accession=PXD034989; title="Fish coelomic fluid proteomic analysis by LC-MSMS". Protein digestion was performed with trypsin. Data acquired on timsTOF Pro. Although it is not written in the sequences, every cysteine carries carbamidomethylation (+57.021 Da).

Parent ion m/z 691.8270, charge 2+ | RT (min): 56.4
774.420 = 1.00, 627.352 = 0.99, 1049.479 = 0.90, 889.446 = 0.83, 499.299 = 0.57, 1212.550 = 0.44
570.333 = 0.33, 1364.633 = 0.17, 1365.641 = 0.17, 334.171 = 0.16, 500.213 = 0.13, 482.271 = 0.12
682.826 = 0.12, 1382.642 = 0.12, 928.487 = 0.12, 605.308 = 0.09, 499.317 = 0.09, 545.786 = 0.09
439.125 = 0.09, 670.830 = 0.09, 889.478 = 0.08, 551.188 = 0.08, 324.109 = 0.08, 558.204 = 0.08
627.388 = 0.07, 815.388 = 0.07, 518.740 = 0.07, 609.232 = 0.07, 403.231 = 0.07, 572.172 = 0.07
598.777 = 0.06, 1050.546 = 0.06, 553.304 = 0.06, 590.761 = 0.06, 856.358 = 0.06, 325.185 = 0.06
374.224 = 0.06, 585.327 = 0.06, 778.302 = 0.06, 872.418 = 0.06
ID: GLYCDFGAPINR
Match probability: 0.99
Modifications: only the fixed ones | Elemental formula: C61H91N17O18S | Calculated monoisotopic mass: 1381.6449 Da | Mass error: -3.9 ppm | Intensity explained: 74% | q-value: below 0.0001 | Source protein: CCN family member 2 (ccn2a, A0A8D0CP83) | Location: 76-87 | Measured neutral mass: 1381.639 Da
Peak identities:
y4 499.299
y5 570.333
y6 627.352
y7 774.420
y8 889.446
y9 1049.479
y10 1212.550
b3 334.171
b5 609.232
y4-NH3 482.271
y5-NH3 553.304
y8-NH3 872.418
p-H2O^2 682.826
p 1382.642
int PIN 325.185
int YCD 439.125